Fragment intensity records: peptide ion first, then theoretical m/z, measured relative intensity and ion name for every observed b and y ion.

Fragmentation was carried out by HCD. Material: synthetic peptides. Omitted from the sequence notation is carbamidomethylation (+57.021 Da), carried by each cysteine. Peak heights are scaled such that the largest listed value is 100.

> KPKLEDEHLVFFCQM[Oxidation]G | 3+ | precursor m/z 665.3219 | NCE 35
223.075 61 y2
226.155 37 b2
351.133 7 y3
354.250 5 b3
356.205 2 b6++
467.334 2 b4
489.256 64 b8++
511.164 5 y4
545.798 93 b9++
595.332 100 b10++
668.867 91 b11++
711.404 14 b6
742.401 38 b12++
822.416 13 b13++
840.446 9 b7
886.445 6 b14++
977.505 9 b8
1090.589 6 b9
1189.658 6 b10
1336.726 2 b11

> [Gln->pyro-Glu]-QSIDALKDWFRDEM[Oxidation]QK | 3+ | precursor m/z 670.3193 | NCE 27
147.113 17 y1
199.071 2 b2
275.171 4 y2
312.155 9 b3
422.207 8 y3
427.182 55 b4
485.227 3 y7++
498.219 45 b5
551.249 14 y4
578.266 100 y8++
611.304 5 b6
635.780 30 y9++
666.276 6 y5
672.341 5 b11++
699.827 63 y10++
729.854 20 b12++
756.369 49 y11++
791.888 38 y12++
794.376 12 b13++
849.401 37 y13++
854.425 46 b8
867.893 9 b14++
931.923 12 b15++

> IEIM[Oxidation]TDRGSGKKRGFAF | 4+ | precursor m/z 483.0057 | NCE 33
166.086 50 y1
237.123 7 y2
243.134 47 b2
356.218 1 b3
363.208 3 y6++
404.232 3 y11+++
427.256 4 y7++
442.574 2 y12+++
455.767 3 y8++
476.257 7 y13+++
499.283 2 y9++
525.268 27 y14+++
527.793 2 y10++
562.963 100 y15+++
564.966 1 b15+++
588.646 3 b16+++
597.314 7 y5
605.844 23 y11++
605.977 47 y16+++
663.357 8 y12++
713.881 58 y13++
725.409 12 y6
787.399 57 y14++
843.941 2 y15++
910.526 2 y8
1054.579 1 y10

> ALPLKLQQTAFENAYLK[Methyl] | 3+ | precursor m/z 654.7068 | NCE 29
161.128 5 y1
185.128 24 b2
274.213 5 y2
282.181 2 b3
437.276 5 y3
449.737 7 y7++
508.313 4 y4
622.356 17 y5
751.398 23 y6
784.428 20 y13++
840.970 11 y14++
889.496 100 y15++
898.467 44 y7
969.504 19 y8
1070.552 13 y9
1198.610 6 y10
1326.669 6 y11
1439.753 4 y12